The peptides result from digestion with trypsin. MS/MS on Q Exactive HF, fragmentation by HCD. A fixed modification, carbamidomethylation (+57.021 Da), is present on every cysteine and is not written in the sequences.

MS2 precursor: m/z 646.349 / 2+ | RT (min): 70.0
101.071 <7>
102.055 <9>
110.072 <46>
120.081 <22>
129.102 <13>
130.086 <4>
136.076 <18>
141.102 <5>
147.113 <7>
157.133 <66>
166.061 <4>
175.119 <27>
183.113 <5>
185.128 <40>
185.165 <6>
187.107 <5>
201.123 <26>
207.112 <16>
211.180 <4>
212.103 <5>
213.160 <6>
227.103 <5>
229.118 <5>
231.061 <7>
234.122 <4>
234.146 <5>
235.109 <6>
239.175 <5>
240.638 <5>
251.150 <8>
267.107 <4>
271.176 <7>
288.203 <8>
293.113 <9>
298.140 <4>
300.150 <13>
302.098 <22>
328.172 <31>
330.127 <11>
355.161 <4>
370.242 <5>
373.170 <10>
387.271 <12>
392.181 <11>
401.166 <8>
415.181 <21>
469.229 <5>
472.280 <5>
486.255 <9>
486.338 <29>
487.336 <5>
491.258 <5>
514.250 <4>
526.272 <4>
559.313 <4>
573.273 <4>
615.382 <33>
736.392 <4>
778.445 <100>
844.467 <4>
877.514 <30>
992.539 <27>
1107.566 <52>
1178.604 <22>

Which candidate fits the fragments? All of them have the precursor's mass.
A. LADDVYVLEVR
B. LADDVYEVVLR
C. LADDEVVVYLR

The answer is LADDVYEVVLR, option B. The b and y ion matches total 11 for A, 13 for B and 9 for C.

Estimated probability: 99%
Peak assignments: y1 (175.12), y2 (288.20), y3 (387.27), y4 (486.34), y5 (615.38), y6 (778.45), y7 (877.51), y8 (992.54), y9 (1107.57), y10 (1178.60), b2 (185.13), b4 (415.18), b5 (514.25), y2-NH3 (271.18), y3-NH3 (370.24), a2 (157.13), a5 (486.26), internal VL-CO (185.17), internal EV-CO (201.12), internal VL (213.16), internal EV (229.12), internal DD (231.06), internal YE (293.11), internal ADD (302.10), internal DDV (330.13), internal VYE (392.18), internal ADDV (401.17), immonium E (102.06), immonium Y (136.08)